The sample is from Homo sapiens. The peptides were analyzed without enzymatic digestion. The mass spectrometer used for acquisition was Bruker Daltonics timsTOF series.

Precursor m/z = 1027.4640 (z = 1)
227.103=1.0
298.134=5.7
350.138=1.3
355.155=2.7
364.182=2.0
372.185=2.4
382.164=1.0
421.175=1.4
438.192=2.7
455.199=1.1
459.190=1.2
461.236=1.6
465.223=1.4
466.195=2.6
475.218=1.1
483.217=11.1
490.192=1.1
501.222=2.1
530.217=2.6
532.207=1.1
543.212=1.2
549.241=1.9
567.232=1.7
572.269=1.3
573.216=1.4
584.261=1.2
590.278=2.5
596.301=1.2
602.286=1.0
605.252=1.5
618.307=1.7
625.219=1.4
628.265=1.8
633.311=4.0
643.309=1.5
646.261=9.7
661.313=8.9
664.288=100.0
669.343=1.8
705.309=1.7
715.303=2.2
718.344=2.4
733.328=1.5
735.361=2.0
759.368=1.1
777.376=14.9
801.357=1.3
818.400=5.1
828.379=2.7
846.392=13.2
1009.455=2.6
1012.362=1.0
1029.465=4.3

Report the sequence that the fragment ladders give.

The 1+ precursor at m/z 1027.4640 corresponds to a neutral mass of 1026.457 Da.

The y ions, taken from the C-terminus, build up from water plus a proton (19.018):
y ion 438.192: +419.174 = residues not identified by this step
y ion 567.232: +129.040 = E
y ion 664.288: +97.056 = P
y ion 777.376: +113.088 = L/I
MH+ minus the last y ion: 250.09 = a gap, perhaps C + F, or S + Y

The b series goes from the N-terminus, and its starting value is a proton (1.007):
b ion 364.182: +363.175 = residues not identified by this step
b ion 461.236: +97.054 = P
b ion 590.278: +129.042 = E
b ion 661.313: +71.035 = A
b ion 718.344: +57.031 = G
b ion 846.392: +128.048 = Q
Taking water and the last b ion from MH+ leaves 163.06 = Y

That gives (250.09 Da)LPEAGQY; these steps do not settle the rest. Leu and Ile weigh the same, so both are written L.

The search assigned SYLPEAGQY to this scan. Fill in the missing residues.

- SY: calculated 250.095, observed 250.09
The peptide's calculated mass is 1026.466 Da.

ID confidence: very high
Assigned peaks: 664.288 y6 | 777.376 y7 | 846.392 b8 | 483.217 int PEAGQ | 661.313 b6 | 298.134 int PEA | 818.400 a8 | 633.311 a6 | 438.192 y4 | 355.155 int PEAG | 828.379 b8-H2O | 1009.455 prec-H2O | 590.278 b5 | 718.344 b7 | 364.182 b3 | 567.232 y5 | 461.236 b4 | 643.309 b6-H2O | 421.175 y4-NH3 | 572.269 b5-H2O | 759.368 y7-H2O | 227.103 int PE